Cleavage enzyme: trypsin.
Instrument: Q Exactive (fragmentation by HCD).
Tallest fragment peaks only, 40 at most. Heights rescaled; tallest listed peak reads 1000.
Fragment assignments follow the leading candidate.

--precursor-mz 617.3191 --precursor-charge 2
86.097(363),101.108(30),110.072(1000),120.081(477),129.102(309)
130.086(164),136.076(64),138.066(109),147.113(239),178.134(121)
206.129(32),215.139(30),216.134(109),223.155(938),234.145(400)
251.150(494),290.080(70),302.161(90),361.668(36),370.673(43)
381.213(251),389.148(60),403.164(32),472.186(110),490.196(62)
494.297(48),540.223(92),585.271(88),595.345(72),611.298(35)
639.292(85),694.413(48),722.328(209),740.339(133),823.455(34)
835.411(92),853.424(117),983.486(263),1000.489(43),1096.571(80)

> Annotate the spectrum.
147.113,y1
234.145,y2
381.213,y3
494.297,y4
595.345,y5
694.413,y6
823.455,y7
983.486,y8
1096.571,y9
251.150,b2
540.223,b4
639.292,b5
740.339,b6
370.673,b6 2+
853.424,b7
1000.489,b8
129.102,y1-H2O
130.086,y1-NH3
216.134,y2-H2O
722.328,b6-H2O
361.668,b6-H2O 2+
835.411,b7-H2O
223.155,a2
611.298,a5
215.139,internal-TI
290.080,internal-C[+57.0215]E
389.148,internal-C[+57.0215]EV
403.164,internal-IC[+57.0215]E
490.196,internal-C[+57.0215]EVT
86.097,Imm-L/I
101.108,Imm-K
110.072,Imm-H
120.081,Imm-F

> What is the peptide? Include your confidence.
HIC[+57.0215]EVTIFSK (confident, 99%)

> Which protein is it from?
Ribosome hibernation promoting factor (hpf, L7VMA1, Thermoclostridium stercorarium), residues 48 to 57.

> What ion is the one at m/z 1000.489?
Peak at m/z 1000.489, assigned b8: the first 8 residues (HICEVTIF), charge 1+.